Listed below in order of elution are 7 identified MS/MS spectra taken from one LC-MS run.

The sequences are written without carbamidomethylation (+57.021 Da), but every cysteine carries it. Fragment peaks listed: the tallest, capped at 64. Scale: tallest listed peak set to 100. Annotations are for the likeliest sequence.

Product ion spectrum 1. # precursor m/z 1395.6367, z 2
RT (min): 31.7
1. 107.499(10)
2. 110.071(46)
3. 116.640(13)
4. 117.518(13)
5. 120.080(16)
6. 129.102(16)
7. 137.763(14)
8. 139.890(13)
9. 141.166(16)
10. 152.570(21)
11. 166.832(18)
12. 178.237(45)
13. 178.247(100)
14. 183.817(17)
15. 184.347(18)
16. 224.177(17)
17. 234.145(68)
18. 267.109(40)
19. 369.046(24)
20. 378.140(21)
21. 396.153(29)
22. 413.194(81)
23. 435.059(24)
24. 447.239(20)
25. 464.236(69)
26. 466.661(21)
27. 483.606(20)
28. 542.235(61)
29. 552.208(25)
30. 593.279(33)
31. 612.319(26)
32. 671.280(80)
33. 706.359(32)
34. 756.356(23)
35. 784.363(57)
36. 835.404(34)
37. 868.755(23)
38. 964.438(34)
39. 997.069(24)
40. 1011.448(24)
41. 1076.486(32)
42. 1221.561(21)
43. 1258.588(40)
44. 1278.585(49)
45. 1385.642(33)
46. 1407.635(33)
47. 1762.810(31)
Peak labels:
Imm-H 110.071
Imm-F 120.080
y1-18 129.102
y2 234.145
internal-HE 267.109
internal-HEE-18 378.140
internal-HEE 396.153
b3 413.194
y4 464.236
b4 542.235
y5 593.279
b5 671.280
y6 706.359
b6 784.363
y7 835.404
y8 964.438
b9-18 1011.448
Putative IDs:
  FQHEELSSANLQEGQQEELETESK - 90%
Modified residues: none
Calculated monoisotopic mass: 2789.2628 Da
Mass error: -1.4 ppm
Cleavages seen: 10 of 23

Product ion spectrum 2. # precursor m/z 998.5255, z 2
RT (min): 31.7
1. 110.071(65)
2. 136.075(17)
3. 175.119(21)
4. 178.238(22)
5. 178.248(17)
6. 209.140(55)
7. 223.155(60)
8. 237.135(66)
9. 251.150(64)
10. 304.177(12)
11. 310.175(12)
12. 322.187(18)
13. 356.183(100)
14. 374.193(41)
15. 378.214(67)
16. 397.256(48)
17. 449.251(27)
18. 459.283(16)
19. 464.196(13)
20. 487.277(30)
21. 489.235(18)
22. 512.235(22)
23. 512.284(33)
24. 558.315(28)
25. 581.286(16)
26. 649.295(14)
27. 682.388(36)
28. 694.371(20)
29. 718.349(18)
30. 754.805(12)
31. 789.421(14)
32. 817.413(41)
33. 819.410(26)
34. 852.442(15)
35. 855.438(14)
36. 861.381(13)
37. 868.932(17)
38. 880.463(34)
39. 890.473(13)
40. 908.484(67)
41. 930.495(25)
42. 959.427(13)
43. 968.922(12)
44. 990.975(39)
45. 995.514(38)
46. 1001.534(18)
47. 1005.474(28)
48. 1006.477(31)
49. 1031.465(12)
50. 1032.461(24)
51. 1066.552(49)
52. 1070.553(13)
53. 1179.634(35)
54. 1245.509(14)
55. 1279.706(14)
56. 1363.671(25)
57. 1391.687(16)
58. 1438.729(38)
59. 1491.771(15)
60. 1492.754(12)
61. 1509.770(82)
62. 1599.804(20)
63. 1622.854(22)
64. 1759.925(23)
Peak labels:
Imm-H 110.071
a2 209.140
internal-HI-28 223.155
b2 237.135
internal-HI 251.150
internal-HIA 322.187
b3-18 356.183
b3 374.193
y3 397.256
a4 459.283
b4 487.277
internal-PEGID 512.235
y4 512.284
b5 558.315
internal-PEGIDH 649.295
y6 682.388
b6 718.349
a7 789.421
b7 817.413
b16^2 868.932
y16^2 880.463
y8-18 890.473
y8 908.484
b8 930.495
y9 995.514
b9 1001.534
y10 1066.552
b10-18 1070.553
y11 1179.634
y13 1438.729
y14-18 1491.771
y14-17 1492.754
y14 1509.770
b15 1599.804
y15 1622.854
y16 1759.925
Putative IDs:
  HVHIACVIASPEGIDHIK - 99%
Modified residues: only the fixed ones
Calculated monoisotopic mass: 1995.0360 Da
Mass error: +0.2 ppm
Cleavages seen: 13 of 17

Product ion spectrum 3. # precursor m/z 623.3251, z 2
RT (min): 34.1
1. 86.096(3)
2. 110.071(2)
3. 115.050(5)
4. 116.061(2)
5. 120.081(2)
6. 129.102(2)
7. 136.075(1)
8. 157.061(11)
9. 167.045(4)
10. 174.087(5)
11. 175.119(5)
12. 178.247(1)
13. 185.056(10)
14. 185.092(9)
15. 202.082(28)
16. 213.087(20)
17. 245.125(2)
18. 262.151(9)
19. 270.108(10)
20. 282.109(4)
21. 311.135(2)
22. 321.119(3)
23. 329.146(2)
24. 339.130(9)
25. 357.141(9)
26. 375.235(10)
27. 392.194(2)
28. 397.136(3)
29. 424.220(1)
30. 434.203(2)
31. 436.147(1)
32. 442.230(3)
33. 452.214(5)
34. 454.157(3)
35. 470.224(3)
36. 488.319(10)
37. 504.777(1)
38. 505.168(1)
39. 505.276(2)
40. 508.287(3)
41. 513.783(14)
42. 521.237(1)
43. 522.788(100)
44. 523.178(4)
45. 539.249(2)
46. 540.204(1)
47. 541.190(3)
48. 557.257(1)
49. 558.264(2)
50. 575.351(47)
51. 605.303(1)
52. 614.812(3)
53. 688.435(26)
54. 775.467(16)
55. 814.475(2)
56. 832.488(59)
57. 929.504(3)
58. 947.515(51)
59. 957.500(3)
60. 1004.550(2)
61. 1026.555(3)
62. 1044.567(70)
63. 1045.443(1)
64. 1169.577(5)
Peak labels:
Imm-L/I 86.096
a2 174.087
y1 175.119
b2-17 185.056
internal-PD-28 185.092
b2 202.082
internal-PD 213.087
y2-17 245.125
y2 262.151
internal-PDG 270.108
b3-17 282.109
internal-PDGS 357.141
y3 375.235
b4-17 397.136
b5-17 454.157
internal-PDGSI 470.224
y4 488.319
y10-18^2 513.783
y10^2 522.788
b6-18 540.204
b6-17 541.190
internal-PDGSIS 557.257
y5 575.351
parent-17^2 614.812
y6 688.435
y7 775.467
y8-18 814.475
y8 832.488
y9-18 929.504
y9 947.515
y10-18 1026.555
y10 1044.567
Putative IDs:
  SNPDGSISLLSR - 99%
Modified residues: none
Calculated monoisotopic mass: 1244.6361 Da
Mass error: -0.3 ppm
Cleavages seen: 10 of 11

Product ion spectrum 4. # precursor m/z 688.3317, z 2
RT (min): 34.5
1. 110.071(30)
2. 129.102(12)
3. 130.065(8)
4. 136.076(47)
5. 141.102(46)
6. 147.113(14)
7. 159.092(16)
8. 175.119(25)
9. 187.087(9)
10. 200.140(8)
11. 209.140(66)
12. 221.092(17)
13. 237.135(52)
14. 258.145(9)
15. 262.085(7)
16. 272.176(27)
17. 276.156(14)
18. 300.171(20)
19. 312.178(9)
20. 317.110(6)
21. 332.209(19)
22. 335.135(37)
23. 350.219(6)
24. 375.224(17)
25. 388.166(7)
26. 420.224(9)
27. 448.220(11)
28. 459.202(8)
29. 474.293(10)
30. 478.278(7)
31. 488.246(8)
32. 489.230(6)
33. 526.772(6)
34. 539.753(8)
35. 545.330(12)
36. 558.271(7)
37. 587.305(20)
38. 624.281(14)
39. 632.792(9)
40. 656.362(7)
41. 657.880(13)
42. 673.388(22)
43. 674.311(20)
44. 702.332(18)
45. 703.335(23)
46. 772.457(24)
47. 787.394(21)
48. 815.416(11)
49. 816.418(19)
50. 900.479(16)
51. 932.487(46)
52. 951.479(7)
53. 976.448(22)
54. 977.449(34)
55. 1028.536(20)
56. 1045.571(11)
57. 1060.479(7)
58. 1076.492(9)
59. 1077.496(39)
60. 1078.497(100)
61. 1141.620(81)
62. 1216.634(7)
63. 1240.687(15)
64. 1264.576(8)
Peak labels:
Imm-H 110.071
Imm-W 159.092
y1 175.119
a2 272.176
b2 300.171
y2 312.178
y4 587.305
y5 702.332
y6 815.416
y8 1076.492
Putative IDs:
  IWTCIDFQHR - 90%
Modified residues: only the fixed ones
Calculated monoisotopic mass: 1374.6503 Da
Mass error: -1.0 ppm
Cleavages seen: 6 of 9
Organism: Prevotella intermedia

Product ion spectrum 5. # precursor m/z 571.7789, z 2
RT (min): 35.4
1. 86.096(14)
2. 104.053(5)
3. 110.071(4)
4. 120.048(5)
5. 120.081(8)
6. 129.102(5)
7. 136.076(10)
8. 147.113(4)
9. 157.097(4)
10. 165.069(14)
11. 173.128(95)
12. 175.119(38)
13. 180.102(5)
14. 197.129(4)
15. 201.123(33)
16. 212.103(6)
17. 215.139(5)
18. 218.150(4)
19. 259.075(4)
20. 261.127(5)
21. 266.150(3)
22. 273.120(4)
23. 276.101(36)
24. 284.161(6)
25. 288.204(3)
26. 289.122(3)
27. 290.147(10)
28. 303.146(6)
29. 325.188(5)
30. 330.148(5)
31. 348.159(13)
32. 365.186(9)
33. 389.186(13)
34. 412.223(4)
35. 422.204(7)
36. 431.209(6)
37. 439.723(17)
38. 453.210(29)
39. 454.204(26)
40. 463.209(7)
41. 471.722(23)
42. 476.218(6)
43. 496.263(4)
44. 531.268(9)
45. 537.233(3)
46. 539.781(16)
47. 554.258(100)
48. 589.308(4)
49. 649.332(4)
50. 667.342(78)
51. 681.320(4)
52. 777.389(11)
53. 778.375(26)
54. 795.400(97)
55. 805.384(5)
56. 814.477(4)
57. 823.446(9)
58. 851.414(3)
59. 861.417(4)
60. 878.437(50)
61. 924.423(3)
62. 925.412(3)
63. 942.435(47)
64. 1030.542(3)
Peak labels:
Imm-L/I 86.096
Imm-M 104.053
Imm-Y 136.076
a2 173.128
y1 175.119
internal-LT-18 197.129
b2 201.123
internal-LT 215.139
internal-LM[Oxidation] 261.127
y2-17 273.120
internal-M[Oxidation]Q 276.101
b3-64 284.161
y2 290.147
b3-18 330.148
b3 348.159
internal-LM[Oxidation]Q 389.186
b4-64 412.223
y7-64^2 439.723
y3 453.210
y7-17^2 463.209
y7^2 471.722
b4 476.218
y4-17 537.233
parent-64^2 539.781
y4 554.258
b5 589.308
y5-18 649.332
y5 667.342
y6-18 777.389
y6-17 778.375
y6 795.400
y7-64 878.437
y7-18 924.423
y7-17 925.412
y7 942.435
Putative IDs:
  SLM[Oxidation]QLTYDR - 99%
Modified residues: oxidation on M3
Calculated monoisotopic mass: 1141.5438 Da
Mass error: -0.4 ppm
Cleavages seen: 7 of 8

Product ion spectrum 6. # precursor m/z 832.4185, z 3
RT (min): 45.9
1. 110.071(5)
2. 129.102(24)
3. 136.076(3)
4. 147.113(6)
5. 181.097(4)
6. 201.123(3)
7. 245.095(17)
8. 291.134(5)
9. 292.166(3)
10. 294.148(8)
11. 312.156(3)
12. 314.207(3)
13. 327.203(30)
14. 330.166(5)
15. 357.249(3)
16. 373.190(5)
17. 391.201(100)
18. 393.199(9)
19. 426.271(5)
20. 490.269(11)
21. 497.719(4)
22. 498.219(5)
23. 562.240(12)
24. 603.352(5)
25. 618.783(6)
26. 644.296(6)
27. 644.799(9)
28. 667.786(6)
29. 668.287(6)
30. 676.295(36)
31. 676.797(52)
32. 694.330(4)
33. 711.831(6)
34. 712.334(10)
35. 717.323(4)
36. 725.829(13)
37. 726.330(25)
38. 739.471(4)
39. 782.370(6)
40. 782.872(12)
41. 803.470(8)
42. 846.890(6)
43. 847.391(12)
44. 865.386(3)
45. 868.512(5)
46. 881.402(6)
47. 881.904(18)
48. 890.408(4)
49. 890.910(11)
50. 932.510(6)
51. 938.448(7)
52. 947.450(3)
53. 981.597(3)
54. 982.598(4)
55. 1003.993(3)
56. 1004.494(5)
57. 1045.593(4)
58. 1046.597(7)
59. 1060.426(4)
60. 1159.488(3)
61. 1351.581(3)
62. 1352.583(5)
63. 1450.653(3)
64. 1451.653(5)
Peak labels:
Imm-H 110.071
y1-18 129.102
Imm-Y 136.076
y1 147.113
b3-18^2 181.097
internal-SI 201.123
internal-PM[Oxidation] 245.095
b2 292.166
y2 294.148
internal-LES-18 312.156
internal-SIL 314.207
y3-64 327.203
internal-LES 330.166
y3-18 373.190
y3 391.201
y4-64 426.271
y4 490.269
b8^2 497.719
b8^2 13C 498.219
b9^2 562.240
y5 603.352
b10^2 618.783
b11-17^2 667.786
b11-17^2 13C 668.287
b11^2 676.295
b11^2 13C 676.797
b12-17^2 717.323
b12^2 725.829
y7-64 739.471
b13^2 782.370
y7 803.470
b14^2 846.890
b14^2 13C 847.391
b7 865.386
y8-64 868.512
b15-18^2 881.402
b15^2 890.408
y8 932.510
y9-64 981.597
y9-64 13C 982.598
y9 1045.593
b11 1351.581
b12 1450.653
b12 13C 1451.653
Putative IDs:
  KYSTM[Oxidation]THEELDVLESILVPM[Oxidation]K - 98%
Modified residues: oxidation on M5 and oxidation on M20
Calculated monoisotopic mass: 2494.2335 Da
Mass error: +0.1 ppm
Cleavages seen: 15 of 20

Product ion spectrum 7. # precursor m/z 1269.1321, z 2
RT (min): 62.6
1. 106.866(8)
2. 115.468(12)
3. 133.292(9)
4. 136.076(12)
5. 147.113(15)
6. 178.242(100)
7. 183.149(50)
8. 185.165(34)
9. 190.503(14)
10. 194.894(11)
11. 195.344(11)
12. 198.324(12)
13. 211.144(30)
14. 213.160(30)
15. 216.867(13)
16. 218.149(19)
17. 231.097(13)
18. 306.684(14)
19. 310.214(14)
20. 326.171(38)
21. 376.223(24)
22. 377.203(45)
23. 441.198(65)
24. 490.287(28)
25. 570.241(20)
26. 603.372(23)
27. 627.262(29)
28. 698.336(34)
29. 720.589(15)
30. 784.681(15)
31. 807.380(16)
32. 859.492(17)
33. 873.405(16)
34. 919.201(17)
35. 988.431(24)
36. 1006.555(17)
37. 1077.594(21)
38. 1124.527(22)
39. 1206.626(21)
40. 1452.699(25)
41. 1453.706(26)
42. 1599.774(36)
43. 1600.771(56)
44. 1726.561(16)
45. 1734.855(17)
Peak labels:
y1 147.113
a2 185.165
b2 213.160
b3 310.214
internal-PID 326.171
y3 377.203
internal-PIDD 441.198
y4 490.287
internal-PIDDE 570.241
y5 603.372
internal-PIDDEG 627.262
y7 859.492
y8 1006.555
y9 1077.594
y10 1206.626
y12 1452.699
y12 13C 1453.706
y13 1599.774
y13 13C 1600.771
Putative IDs:
  VIPIDDEGVFDMEAFQQLITEK - 99%
Modified residues: none
Calculated monoisotopic mass: 2536.2407 Da
Mass error: +3.5 ppm
Cleavages seen: 12 of 21

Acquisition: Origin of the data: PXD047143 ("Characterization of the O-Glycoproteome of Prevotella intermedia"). Taxonomy: Prevotella intermedia ATCC 25611 = DSM 20706. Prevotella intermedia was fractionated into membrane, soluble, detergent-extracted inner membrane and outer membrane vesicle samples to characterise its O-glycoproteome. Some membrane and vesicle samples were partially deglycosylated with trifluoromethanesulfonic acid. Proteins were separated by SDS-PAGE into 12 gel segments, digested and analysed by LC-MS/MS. Conditions of this sample: strain: ATCC 25611. Enzymatic digestion was performed using trypsin. Fragment spectra were generated by HCD and measured on Orbitrap Fusion Lumos.